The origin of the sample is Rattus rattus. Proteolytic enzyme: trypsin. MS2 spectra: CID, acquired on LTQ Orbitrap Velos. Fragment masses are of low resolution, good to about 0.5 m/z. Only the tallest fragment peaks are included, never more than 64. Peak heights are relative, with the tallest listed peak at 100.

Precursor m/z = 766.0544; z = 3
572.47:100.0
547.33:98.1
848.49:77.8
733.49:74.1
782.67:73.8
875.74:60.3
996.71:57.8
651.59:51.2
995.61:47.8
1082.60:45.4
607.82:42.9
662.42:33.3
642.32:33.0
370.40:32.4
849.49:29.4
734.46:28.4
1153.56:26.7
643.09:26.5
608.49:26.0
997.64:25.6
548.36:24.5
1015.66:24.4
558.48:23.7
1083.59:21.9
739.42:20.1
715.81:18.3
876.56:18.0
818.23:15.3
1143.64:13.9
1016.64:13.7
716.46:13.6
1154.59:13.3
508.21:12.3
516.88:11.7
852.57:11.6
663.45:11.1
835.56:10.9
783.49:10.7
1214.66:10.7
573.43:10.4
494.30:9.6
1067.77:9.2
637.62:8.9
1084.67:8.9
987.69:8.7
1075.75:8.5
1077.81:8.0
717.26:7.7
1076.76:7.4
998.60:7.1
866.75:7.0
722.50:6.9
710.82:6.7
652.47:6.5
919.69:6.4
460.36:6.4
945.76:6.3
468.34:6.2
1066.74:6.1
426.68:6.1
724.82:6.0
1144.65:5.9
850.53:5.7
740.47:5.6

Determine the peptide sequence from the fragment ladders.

The precursor, m/z 766.0544 with charge state 3+, has neutral mass 2295.141 Da.

y ions: C-terminus first, starting mass water plus a proton (19.018):
y? 460.36: +441.34 = an unresolved gap
y? 547.33: +86.97 = S
y? 662.42: +115.09 = D
y? 733.49: +71.07 = A
y? 848.49: +115.00 = D
y? 995.61: +147.12 = F
y? 1082.60: +86.99 = S
y? 1153.56: +70.96 = A
The gap from the last y ion to the whole peptide (MH+) is 1142.59, which corresponds to an unresolved gap

b ions read from the N-terminal end; the starting point is a proton (1.007):
b1 468.34: +467.33 = Y with the terminal +304.21
b3 739.42: +271.08 = possibly D + R
b4 852.57: +113.15 = L/I
b5 1015.66: +163.09 = Y
b6 1143.64: +127.98 = Q
b7 1214.66: +71.02 = A

Together the steps give (itraq8)-Y[271.08]LYQASFDADS[441.34], with each open stretch written as its mass. Leu and Ile weigh the same, so both are written L.

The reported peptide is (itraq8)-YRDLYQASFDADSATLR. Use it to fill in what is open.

RD weighs 271.128, for the gap of 271.08.
ATLR weighs 441.270, for the gap of 441.34.
The whole peptide comes to 2295.144 Da, against 2295.141 measured.

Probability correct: 0.99
Ions assigned: y(4)+ 460.36, y(5)+ 547.33, y(6)+ 662.42, y(7)+ 733.49, y(8)+ 848.49, y(9)+ 995.61, y(10)+ 1082.60, y(11)+ 1153.56, b(1)+ 468.34, b(3)+ 739.42, b(3)++ 370.40, b(4)+ 852.57, b(5)+ 1015.66, b(6)+ 1143.64, b(6)++ 572.47, b(7)+ 1214.66, b(7)++ 607.82, b(8)++ 651.59, b(9)++ 724.82, b(10)++ 782.67, b(11)++ 818.23, b(12)++ 875.74, b(3)-NH3+ 722.50, b(4)-NH3+ 835.56, b(14)-H2O++ 945.76, y(5)+ 13C 548.36, y(6)+ 13C 663.45, y(7)+ 13C 734.46, b(3)+ 13C 740.47, y(8)+ 13C 849.49, b(5)+ 13C 1016.64, y(10)+ 13C 1083.59, b(6)+ 13C 1144.65, y(11)+ 13C 1154.59